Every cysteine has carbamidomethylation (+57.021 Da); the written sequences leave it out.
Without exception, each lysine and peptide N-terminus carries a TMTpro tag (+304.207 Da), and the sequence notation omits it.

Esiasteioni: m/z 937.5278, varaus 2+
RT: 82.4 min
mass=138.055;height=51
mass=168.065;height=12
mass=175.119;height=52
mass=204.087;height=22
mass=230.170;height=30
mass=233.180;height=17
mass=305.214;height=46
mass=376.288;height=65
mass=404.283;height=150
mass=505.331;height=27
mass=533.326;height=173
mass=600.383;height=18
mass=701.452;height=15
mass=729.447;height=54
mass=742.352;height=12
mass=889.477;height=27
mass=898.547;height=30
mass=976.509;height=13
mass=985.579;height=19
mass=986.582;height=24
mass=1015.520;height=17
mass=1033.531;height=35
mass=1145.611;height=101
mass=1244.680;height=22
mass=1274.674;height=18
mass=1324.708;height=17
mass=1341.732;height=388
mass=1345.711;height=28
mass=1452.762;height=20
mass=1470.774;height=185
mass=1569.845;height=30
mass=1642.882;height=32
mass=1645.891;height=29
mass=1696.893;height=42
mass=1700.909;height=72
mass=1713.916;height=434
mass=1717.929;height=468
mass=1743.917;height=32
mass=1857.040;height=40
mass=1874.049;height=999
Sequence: VEPVCSGLQAQILR (prob. 99%)
Chemical formula: C75[13C]7H141N21[15N]2O24S
Precursor error: -0.3 ppm
Backbone bonds with an ion: 10 of 13
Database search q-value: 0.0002
Precursor neutral mass: 1873.041 Da
Order not shown by the fragments: L8-Q9, Q11-L13
Fragment ions: precursor (1874.05); y12 (1341.73); y13 (1470.77); b2 (533.33); b1 (404.28); y10 (1145.61); a1 (376.29); b4 (729.45); y1 (175.12); cleaved tag (305.21); b7 (1033.53); y8 (898.55); b10 (1345.71); b5 (889.48); a2 (505.33); y11 (1244.68); y13-H2O (1452.76); y9 (985.58); b9 (1274.67); y5 (600.38); b7-H2O (1015.52); y12-NH3 (1324.71); a4 (701.45); b6 (976.51)

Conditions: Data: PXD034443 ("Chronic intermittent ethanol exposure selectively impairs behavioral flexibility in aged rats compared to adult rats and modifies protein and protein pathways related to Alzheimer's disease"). The sample material stems from Rattus norvegicus. Recorded for this sample: material: hippocampus; time: young adult (8 weeks old at start); tmt mix: ethanol gavage and water gavage rats; fraction: 3. Digestion enzyme: trypsin. Spectra were acquired on Q Exactive HF.